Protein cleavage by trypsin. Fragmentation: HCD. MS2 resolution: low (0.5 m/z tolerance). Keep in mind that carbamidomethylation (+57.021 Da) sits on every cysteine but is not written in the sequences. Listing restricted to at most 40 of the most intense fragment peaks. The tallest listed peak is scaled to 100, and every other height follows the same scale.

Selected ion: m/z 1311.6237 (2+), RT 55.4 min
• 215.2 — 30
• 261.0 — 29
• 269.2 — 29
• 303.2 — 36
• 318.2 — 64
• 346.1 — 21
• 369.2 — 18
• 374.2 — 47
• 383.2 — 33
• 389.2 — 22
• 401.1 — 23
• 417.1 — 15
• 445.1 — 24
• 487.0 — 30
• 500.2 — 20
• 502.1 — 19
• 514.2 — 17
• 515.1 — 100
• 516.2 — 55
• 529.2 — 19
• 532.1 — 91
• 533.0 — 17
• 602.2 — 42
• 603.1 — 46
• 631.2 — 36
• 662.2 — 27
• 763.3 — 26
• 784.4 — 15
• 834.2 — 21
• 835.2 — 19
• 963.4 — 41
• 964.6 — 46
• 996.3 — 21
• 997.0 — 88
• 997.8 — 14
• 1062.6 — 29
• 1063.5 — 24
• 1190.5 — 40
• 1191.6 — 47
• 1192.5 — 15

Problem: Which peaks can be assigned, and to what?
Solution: 303.2 y3 +GVK, 515.1 y5 +PD, 662.2 y6 +F, 763.3 y7 +T, 834.2 y8 +A, 963.4 y9 +E, 1062.6 y10 +V, 1190.5 y11 +Q, 996.3 y18++, 215.2 b2 +DV, 346.1 b3 +M, 532.1 b5 +EG, 631.2 b6 +V, 401.1 y4-NH3, 514.2 b5-H2O, 318.2 a3, 603.1 a6, 533.0 b5 isotope, 1063.5 y10 isotope

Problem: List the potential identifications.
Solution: {"DVMEGVPEM[Oxidation]LDSIQVEATFPDGVK": "99%"}

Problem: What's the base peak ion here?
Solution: The peak at m/z 515.1 is y5: the last 5 residues (PDGVK), charge 1+.

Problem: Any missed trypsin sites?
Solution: The peptide contains none.

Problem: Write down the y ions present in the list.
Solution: y3, y5, y6, y7, y8, y9, y10, y11 and y18.

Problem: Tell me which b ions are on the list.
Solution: b2, b3, b5 and b6.